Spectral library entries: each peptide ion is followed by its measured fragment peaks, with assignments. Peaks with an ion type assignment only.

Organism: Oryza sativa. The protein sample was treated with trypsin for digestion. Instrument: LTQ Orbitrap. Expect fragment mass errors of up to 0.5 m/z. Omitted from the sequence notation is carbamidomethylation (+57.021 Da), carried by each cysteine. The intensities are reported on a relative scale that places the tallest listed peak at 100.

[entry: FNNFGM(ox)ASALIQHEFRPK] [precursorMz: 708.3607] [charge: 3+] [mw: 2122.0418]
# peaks
* 262.10 -> 16 (b2)
* 506.17 -> 4 (b4-NH3)
* 547.27 -> 4 (y4)
* 699.08 -> 18 (y12^2+)
* 772.63 -> 12 (y13^2+)
* 800.92 -> 100 (y14^2+)
* 874.70 -> 85 (y15^2+)
* 931.40 -> 76 (y16^2+)
$$$$
How sure: 99%

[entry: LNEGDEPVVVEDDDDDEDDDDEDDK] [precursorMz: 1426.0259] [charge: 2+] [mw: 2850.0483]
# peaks
* 506.26 -> 5 (y4)
* 621.15 -> 5 (y5)
* 641.33 -> 5 (b6-NH3)
* 658.32 -> 4 (b6)
* 736.18 -> 12 (y6)
* 837.31 -> 14 (b8-NH3)
* 851.46 -> 11 (y7)
* 854.35 -> 4 (b8)
* 936.44 -> 20 (b9-NH3)
* 953.34 -> 17 (b9)
* 966.47 -> 12 (y8)
* 1035.63 -> 11 (b10-NH3)
* 1052.41 -> 21 (b10)
* 1077.15 -> 6 (y9-H2O)
* 1095.22 -> 16 (y9)
* 1097.32 -> 6 (y19^2+)
* 1161.84 -> 5 (y20^2+)
* 1164.28 -> 8 (b11-NH3)
* 1181.36 -> 13 (b11)
* 1210.35 -> 20 (y10)
* 1211.32 -> 4 (y10 iso1)
* 1248.44 -> 9 (y22^2+)
* 1296.35 -> 12 (b12)
* 1312.55 -> 22 (y23^2+)
* 1325.35 -> 23 (y11)
* 1411.53 -> 6 (b13)
* 1526.46 -> 10 (b14)
* 1555.36 -> 20 (y13)
* 1641.43 -> 14 (b15)
* 1653.33 -> 4 (y14-NH3)
* 1670.41 -> 38 (y14)
* 1671.45 -> 12 (y14 iso1)
* 1756.53 -> 14 (b16)
* 1757.54 -> 4 (b16 iso1)
* 1781.41 -> 38 (y15-H2O)
* 1782.54 -> 9 (y15-H2O iso1)
* 1799.37 -> 89 (y15)
* 1800.48 -> 17 (y15 iso1)
* 1885.51 -> 8 (b17)
* 1898.62 -> 100 (y16)
* 1899.60 -> 23 (y16 iso1)
* 1979.70 -> 6 (y17-H2O)
* 1997.60 -> 78 (y17)
* 1998.65 -> 26 (y17 iso1)
$$$$
How sure: 99%

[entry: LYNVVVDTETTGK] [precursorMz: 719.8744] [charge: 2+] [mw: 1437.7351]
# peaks
* 249.09 -> 5 (a2)
* 305.29 -> 3 (y3)
* 391.29 -> 7 (b3)
* 406.30 -> 5 (y4)
* 462.16 -> 13 (a4)
* 473.29 -> 4 (b4-NH3)
* 490.15 -> 26 (b4)
* 491.15 -> 3 (b4 iso1)
* 535.41 -> 5 (y5)
* 561.29 -> 4 (a5)
* 572.12 -> 16 (b5-NH3)
* 589.26 -> 35 (b5)
* 636.44 -> 9 (y6)
* 671.34 -> 12 (b6-NH3)
* 688.27 -> 26 (b6)
* 733.36 -> 5 (y7-H2O)
* 751.42 -> 48 (y7)
* 803.28 -> 6 (b7)
* 832.43 -> 7 (y8-H2O)
* 850.40 -> 90 (y8)
* 851.50 -> 4 (y8 iso1)
* 949.56 -> 100 (y9)
* 1015.39 -> 2 (b9-H2O)
* 1048.47 -> 11 (y10)
* 1162.54 -> 25 (y11)
* 1217.46 -> 5 (b11-H2O)
* 1235.44 -> 4 (b11)
$$$$
How sure: 99%